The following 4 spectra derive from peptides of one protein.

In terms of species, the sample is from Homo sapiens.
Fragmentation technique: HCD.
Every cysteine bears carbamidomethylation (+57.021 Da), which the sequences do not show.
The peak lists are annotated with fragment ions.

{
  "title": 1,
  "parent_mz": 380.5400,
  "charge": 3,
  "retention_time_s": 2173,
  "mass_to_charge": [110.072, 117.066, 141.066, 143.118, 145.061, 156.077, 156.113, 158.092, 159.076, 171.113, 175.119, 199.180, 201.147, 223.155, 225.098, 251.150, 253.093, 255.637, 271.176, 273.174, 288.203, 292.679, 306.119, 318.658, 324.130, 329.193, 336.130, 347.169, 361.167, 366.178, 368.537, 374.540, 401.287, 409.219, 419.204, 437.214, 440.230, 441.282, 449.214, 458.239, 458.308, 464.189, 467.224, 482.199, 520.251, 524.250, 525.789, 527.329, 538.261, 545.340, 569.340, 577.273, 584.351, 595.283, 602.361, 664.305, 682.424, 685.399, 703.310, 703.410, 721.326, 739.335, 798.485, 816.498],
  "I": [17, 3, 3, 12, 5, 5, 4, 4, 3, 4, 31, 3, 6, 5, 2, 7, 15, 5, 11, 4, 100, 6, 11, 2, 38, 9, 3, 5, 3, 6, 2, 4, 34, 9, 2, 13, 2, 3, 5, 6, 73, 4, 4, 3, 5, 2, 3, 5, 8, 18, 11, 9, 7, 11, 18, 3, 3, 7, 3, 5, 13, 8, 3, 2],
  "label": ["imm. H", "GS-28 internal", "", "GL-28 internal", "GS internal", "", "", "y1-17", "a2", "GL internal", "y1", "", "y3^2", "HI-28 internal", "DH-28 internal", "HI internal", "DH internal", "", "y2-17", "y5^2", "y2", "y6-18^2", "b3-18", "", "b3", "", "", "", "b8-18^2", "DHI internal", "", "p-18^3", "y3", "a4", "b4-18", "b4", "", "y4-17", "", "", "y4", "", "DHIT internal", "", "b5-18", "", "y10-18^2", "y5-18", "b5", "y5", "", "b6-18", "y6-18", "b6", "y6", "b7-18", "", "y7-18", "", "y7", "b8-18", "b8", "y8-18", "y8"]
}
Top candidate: ADHITGSGLLR
Confidence: very likely, 90%

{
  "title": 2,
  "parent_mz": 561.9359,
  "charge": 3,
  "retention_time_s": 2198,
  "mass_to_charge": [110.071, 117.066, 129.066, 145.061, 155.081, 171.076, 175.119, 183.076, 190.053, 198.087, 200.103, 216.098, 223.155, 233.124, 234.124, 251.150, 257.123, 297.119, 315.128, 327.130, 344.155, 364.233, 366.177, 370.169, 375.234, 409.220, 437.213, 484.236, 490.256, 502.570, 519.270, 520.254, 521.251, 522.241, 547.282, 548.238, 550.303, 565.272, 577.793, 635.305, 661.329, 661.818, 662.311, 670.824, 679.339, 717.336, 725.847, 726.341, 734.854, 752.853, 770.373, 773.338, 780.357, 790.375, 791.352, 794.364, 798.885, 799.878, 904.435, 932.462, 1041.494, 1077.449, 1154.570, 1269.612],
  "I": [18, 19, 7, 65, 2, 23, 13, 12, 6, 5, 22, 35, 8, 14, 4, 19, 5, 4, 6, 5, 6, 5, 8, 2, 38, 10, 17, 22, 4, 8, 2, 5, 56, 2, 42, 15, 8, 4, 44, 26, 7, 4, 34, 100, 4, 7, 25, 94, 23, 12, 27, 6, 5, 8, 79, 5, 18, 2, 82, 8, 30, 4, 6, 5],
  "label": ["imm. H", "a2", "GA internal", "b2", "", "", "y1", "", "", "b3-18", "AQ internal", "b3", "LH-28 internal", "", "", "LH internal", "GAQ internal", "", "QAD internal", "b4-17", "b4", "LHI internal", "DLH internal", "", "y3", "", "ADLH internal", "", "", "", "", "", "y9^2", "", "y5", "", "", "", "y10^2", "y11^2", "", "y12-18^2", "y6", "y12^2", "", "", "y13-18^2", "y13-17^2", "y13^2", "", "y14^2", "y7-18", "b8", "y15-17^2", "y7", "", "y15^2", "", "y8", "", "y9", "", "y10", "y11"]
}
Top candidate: SGAQADLHIEDGDSIR
Confidence: near certain, 99%

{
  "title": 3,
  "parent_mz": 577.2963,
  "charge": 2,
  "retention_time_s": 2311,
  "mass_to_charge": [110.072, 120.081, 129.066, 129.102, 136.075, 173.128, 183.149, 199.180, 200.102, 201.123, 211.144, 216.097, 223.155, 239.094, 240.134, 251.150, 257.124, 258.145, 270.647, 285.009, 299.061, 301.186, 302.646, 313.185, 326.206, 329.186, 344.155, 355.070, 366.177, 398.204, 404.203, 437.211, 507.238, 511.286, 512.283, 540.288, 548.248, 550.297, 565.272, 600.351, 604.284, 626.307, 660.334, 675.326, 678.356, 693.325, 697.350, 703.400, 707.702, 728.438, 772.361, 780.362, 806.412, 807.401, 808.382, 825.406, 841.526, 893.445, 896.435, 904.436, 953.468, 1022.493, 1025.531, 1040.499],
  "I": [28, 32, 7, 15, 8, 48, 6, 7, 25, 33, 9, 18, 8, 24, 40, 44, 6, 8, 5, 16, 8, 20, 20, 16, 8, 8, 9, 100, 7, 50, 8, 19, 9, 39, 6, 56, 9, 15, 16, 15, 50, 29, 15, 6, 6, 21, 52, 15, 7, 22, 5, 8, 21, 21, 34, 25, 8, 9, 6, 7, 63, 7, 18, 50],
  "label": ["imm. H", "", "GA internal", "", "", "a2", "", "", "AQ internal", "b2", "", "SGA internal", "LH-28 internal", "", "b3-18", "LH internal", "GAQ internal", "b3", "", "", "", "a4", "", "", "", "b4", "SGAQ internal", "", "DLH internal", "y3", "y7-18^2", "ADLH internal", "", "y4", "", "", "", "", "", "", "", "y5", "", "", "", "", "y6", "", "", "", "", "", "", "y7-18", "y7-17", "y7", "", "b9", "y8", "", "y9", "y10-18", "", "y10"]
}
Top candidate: LSGAQADLHIE
Confidence: near certain, 99%

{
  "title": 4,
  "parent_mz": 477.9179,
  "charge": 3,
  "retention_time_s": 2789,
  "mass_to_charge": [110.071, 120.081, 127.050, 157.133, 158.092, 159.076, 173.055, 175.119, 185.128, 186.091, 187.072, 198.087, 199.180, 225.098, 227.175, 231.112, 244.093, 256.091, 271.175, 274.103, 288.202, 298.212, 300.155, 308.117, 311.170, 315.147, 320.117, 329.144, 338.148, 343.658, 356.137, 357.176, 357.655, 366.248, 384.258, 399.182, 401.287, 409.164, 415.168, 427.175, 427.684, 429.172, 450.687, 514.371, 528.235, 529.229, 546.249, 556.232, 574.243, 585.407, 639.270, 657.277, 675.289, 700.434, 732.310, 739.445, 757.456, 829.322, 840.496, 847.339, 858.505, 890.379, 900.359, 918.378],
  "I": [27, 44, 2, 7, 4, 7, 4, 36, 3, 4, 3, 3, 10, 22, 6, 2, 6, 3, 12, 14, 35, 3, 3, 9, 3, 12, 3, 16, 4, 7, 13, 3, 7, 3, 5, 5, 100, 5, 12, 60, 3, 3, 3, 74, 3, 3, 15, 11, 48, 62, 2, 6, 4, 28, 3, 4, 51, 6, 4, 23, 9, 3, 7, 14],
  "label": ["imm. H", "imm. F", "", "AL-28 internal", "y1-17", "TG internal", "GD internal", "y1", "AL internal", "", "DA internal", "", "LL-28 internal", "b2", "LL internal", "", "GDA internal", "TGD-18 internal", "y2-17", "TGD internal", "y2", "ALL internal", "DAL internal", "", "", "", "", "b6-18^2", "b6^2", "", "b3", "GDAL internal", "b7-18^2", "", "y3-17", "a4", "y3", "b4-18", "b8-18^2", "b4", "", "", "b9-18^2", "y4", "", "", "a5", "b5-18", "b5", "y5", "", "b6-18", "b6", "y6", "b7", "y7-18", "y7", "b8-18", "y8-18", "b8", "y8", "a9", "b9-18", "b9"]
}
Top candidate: HSMAFTGDALLIR
Confidence: near certain, 99%

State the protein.
Persulfide dioxygenase ETHE1, mitochondrial (ETHE1, O95571).

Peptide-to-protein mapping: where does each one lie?
ADHITGSGLLR (82-92), LSGAQADLHIE (105-115), SGAQADLHIEDGDSIR (106-121), HSMAFTGDALLIR (147-159).

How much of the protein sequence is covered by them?
Coverage 16% (41/254 residues).